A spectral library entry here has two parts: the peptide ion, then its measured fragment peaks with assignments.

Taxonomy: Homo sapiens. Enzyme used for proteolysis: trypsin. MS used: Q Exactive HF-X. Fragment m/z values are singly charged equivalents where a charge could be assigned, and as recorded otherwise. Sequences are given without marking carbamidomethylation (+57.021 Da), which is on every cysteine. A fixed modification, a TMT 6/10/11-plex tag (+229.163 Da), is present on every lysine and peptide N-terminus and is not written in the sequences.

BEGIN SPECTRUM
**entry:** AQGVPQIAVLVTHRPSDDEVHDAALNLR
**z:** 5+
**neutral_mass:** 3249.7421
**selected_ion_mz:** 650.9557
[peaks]
(110.071, 894) (H immonium)
(115.086, 61)
(136.076, 49)
(166.061, 83)
(175.119, 234) (y1)
(195.087, 68)
(223.155, 39)
(226.118, 174)
(230.170, 121) (cleaved tag)
(234.123, 38)
(251.150, 104)
(343.254, 89)
(401.287, 210)
(429.265, 45) (b2)
(486.287, 233) (b3)
(516.313, 46)
(557.361, 123) (a4)
(585.356, 305) (b4)
(603.350, 37)
(657.404, 85) (y6)
(674.329, 42)
(675.333, 1000)
(679.377, 111)
(684.388, 49)
(702.398, 65)
(760.422, 53)
(772.430, 99) (y7)
(788.417, 404)
(795.410, 136)
(810.467, 63) (b6)
(815.133, 60)
(815.480, 42)
(842.440, 183)
(897.481, 72)
(909.489, 141) (y8)
(925.476, 203)
(953.473, 35)
(970.498, 105)
(982.497, 145)
(999.524, 97)
(1010.493, 58)
(1027.520, 684)
(1043.592, 41)
(1082.560, 55)
(1110.556, 152)
(1164.579, 392)
(1203.663, 58)
(1242.626, 39)
(1273.619, 55)
(1277.663, 95)
(1301.855, 575)
(1316.748, 42)
(1551.710, 162)
(1844.899, 38) (y16)
(1887.167, 40)
(1933.967, 69)
(1945.946, 92) (y17)
(1950.146, 109)
(1951.989, 322)
(2045.017, 111) (y18)
(2158.100, 123) (y19)
(2257.168, 62) (y20)
(2328.202, 60) (y21)
(2600.503, 237)
END SPECTRUM
Posterior probability: 0.98

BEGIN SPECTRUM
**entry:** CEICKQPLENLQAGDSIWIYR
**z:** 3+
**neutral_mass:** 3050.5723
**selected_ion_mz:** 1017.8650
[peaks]
(159.092, 109) (W immonium)
(175.119, 212) (y1)
(176.160, 35)
(213.198, 53)
(230.170, 252) (cleaved tag)
(321.156, 78) (y2-NH3)
(338.182, 78) (y2)
(362.206, 56) (a1)
(390.201, 87) (b1)
(451.267, 60) (y3)
(491.249, 48) (a2)
(519.244, 195) (b2)
(632.328, 96) (b3)
(637.346, 94) (y4)
(792.360, 59) (b4)
(837.462, 458) (y6)
(1009.511, 153) (y8)
(1080.548, 245) (y9)
(1120.546, 112)
(1121.623, 110) (y17-H2O++)
(1123.555, 50)
(1149.617, 243) (b5)
(1166.644, 98)
(1191.583, 64) (y10-NH3)
(1208.608, 165) (y10)
(1249.681, 388) (a6)
(1277.676, 900) (b6)
(1285.539, 35)
(1321.689, 104) (y11)
(1331.685, 52)
(1374.730, 88) (b7)
(1435.732, 165) (y12)
(1459.818, 171) (a8)
(1487.814, 288) (b8)
(1546.760, 36) (y13-H2O)
(1564.776, 115) (y13)
(1588.861, 77) (a9)
(1616.857, 339) (b9)
(1702.903, 57) (a10)
(1730.898, 508) (b10)
(1774.912, 262) (y15)
(1815.988, 80) (a11)
(1843.984, 233) (b11)
(1861.010, 59)
(1944.047, 37) (a12)
(1955.019, 37) (b12-NH3)
(1972.044, 135) (b12)
(2043.082, 51) (b13)
(2198.105, 41) (b15-NH3)
(2215.127, 139) (b15)
(2284.148, 65) (b16-H2O)
(2302.159, 105) (b16)
(2397.219, 33) (b17-H2O)
(2420.256, 74) (y18)
(2533.341, 48) (y19)
(2822.412, 48)
(2876.434, 116)
(2880.439, 59)
(2894.452, 343)
(2897.459, 141)
(2959.569, 48)
(3016.536, 33)
(3033.558, 331)
(3051.581, 1000) (p)
END SPECTRUM
Posterior probability: 0.99

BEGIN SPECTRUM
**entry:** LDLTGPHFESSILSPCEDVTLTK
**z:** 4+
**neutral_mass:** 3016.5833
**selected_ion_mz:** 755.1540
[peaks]
(110.071, 1000) (H immonium)
(120.081, 301) (F immonium)
(136.076, 81)
(155.093, 101)
(198.087, 90)
(228.134, 82)
(230.096, 86)
(230.170, 425) (cleaved tag)
(258.091, 165)
(266.125, 234)
(285.135, 107)
(344.214, 114)
(376.276, 721) (y1)
(387.133, 91) (int. PCE)
(400.740, 90)
(405.107, 82) (int. CED)
(457.280, 143)
(475.345, 199)
(477.324, 445) (y2)
(502.160, 263) (int. PCED)
(562.377, 586)
(586.341, 187)
(590.409, 188) (y3)
(672.405, 126)
(687.389, 410)
(691.457, 329) (y4)
(706.891, 210)
(725.441, 873)
(729.437, 82) (b5)
(772.477, 81)
(782.461, 204)
(800.473, 666)
(835.490, 78)
(836.473, 178)
(853.499, 573)
(913.557, 407)
(935.552, 133) (a7)
(955.521, 170)
(963.547, 344) (b7)
(990.558, 634)
(1027.600, 254)
(1082.620, 115)
(1109.628, 186)
(1127.644, 158)
(1128.647, 236)
(1239.658, 372) (b9)
(1256.703, 142)
(1275.715, 159)
(1308.679, 105) (b10-H2O)
(1326.691, 195) (b10)
(1352.720, 124)
(1377.702, 295)
(1395.712, 515) (b11-H2O)
(1413.721, 235) (b11)
(1429.801, 245)
(1498.812, 99) (a12)
(1526.807, 101) (b12)
(1540.834, 287)
(1639.891, 119) (b13)
(1708.912, 109) (b14-H2O)
(1726.922, 97) (b14)
(2107.139, 110)
(2247.243, 315)
(2264.264, 716)
END SPECTRUM
Posterior probability: 0.99